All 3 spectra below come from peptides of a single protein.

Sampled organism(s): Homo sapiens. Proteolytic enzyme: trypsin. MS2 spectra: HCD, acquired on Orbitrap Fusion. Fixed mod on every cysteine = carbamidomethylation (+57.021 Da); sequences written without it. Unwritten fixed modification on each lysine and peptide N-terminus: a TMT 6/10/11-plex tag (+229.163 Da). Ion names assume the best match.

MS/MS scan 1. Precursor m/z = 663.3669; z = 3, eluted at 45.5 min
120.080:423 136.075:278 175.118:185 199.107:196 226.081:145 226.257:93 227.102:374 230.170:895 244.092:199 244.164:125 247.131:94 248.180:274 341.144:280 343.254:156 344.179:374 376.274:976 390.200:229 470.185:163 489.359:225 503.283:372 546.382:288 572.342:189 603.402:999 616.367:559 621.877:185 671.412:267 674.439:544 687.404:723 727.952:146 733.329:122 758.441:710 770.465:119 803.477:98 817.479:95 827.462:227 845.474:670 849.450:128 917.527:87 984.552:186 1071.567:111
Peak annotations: 376.27 [y1 +K], 489.36 [y2 +L], 546.38 [y3 +G], 603.40 [y4 +G], 674.44 [y5 +A], 803.48 [y6 +E], 917.53 [y7 +N], 390.20 [b1 +C], 503.28 [b2 +L], 616.37 [b3 +L], 687.40 [b4 +A], 758.44 [b5 +A], 845.47 [b6 +S], 1071.57 [b8 +PE], 827.46 [b6-H2O], 817.48 [a6], 199.11 [internal PE-CO], 226.08 [internal EN-H2O], 227.10 [internal PE], 244.09 [internal EN], 341.14 [internal PEN], 470.19 [internal PENE], 230.17 [tag ion]
Leading candidate: CLLAASPENEAGGLK (confidence 0.99)

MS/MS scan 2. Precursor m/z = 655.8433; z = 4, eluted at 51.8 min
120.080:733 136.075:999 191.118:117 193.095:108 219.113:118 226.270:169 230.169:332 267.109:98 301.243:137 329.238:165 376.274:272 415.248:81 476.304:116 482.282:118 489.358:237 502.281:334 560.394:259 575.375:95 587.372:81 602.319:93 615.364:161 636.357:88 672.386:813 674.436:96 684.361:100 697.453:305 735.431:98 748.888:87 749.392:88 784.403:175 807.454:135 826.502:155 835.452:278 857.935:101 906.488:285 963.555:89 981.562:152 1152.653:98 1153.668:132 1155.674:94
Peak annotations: 376.27 [y1 +K], 489.36 [y2 +L], 560.39 [y3 +A], 697.45 [y4 +H], 826.50 [y5 +E], 963.56 [y6 +H], 482.28 [y6++], 684.36 [y9++ +FQE], 748.89 [y10++ +E], 784.40 [y11++ +A], 857.94 [y12++ +F], 415.25 [b2 +GQ], 502.28 [b3 +S], 615.36 [b4 +L], 672.39 [b5 +G], 835.45 [b6 +Y], 906.49 [b7 +A], 602.32 [y8-NH3++], 587.37 [a4], 807.45 [a6], 191.12 [internal AF-CO], 219.11 [internal AF], 267.11 [internal EH], 120.08 [Imm-F], 136.08 [Imm-Y], 230.17 [tag ion], 749.39 [y10++ M+1]
Leading candidate: GQSLGYAFAEFQEHEHALK (confidence 0.99)

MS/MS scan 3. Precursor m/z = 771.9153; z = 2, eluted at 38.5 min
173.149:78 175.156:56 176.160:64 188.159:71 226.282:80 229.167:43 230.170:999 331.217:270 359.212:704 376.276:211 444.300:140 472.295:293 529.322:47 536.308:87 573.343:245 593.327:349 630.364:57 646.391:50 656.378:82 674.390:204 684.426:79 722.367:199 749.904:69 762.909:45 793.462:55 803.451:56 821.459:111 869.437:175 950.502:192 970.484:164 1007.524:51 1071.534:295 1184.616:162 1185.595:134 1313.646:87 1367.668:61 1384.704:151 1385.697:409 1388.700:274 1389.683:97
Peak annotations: 376.28 [y1 +K], 536.31 [y2 +C], 593.33 [y3 +G], 722.37 [y4 +E], 869.44 [y5 +F], 970.48 [y6 +T], 1071.53 [y7 +T], 1184.62 [y8 +I], 359.21 [b1 +E], 472.30 [b2 +I], 573.34 [b3 +T], 674.39 [b4 +T], 821.46 [b5 +F], 950.50 [b6 +E], 1007.52 [b7 +G], 656.38 [b4-H2O], 803.45 [b5-H2O], 331.22 [a1], 444.30 [a2], 793.46 [a5], 762.91 [precursor-H2O++], 230.17 [tag ion]
Leading candidate: EITTFEGCK (confidence 0.99)

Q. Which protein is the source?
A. RNA-binding protein 28 (RBM28, Q9NW13).

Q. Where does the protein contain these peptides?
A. EITTFEGCK (64-72), CLLAASPENEAGGLK (392-406), GQSLGYAFAEFQEHEHALK (537-555).

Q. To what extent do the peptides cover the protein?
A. Coverage = 43/759 residues = 6%.